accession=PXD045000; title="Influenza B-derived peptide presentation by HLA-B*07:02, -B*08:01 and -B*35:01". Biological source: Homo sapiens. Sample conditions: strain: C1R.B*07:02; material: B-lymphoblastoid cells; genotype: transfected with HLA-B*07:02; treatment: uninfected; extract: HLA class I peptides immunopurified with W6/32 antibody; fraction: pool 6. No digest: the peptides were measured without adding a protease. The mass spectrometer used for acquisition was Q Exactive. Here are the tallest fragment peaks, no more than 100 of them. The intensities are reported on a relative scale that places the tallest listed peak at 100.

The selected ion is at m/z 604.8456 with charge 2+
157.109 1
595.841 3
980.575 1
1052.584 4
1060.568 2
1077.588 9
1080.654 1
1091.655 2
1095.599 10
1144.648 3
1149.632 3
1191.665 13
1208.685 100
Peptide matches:
1) RPAKPQRQDL: 60%
2) other: 40%
Annotated peaks:
m/z 595.841: precursor-H2O++
m/z 1052.584: y9
m/z 1060.568: b9-NH3
m/z 1077.588: b9
m/z 1208.685: precursor